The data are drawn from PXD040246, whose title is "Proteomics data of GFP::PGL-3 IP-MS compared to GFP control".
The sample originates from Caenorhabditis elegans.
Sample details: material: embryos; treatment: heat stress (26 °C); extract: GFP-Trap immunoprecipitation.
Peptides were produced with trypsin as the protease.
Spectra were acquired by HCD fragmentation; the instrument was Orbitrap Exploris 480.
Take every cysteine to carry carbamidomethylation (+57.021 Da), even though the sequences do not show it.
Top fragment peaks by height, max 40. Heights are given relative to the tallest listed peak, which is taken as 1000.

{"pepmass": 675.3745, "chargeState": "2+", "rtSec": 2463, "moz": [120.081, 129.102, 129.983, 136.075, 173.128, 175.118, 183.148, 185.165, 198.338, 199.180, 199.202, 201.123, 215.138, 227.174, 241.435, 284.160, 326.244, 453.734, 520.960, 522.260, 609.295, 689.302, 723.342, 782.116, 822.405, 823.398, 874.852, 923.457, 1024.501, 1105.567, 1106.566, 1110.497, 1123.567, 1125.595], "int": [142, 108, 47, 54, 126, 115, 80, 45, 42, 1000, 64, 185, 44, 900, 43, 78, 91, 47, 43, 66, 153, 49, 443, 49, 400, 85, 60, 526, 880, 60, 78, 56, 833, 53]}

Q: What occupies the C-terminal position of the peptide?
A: It is arginine (R).

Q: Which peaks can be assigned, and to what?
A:
* 199.180 = a2
* 227.174 = b2
* 1024.501 = y9
* 1123.567 = y10
* 923.457 = y8
* 723.342 = y6
* 822.405 = y7
* 201.123 = internal VT
* 609.295 = y5
* 120.081 = Imm-F
* 173.128 = internal VT-CO
* 175.118 = y1
* 326.244 = b3
* 1106.566 = y10-H2O M+1
* 522.260 = y4
* 1105.567 = y10-H2O

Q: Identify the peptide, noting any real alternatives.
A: LIVTTVNSFAER
Confidence in the match: firm, 99%

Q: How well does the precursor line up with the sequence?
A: The deviation from the calculated m/z of 675.3748 is -0.5 ppm.

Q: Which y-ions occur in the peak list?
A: y1, y4, y5, y6, y7, y8, y9 and y10.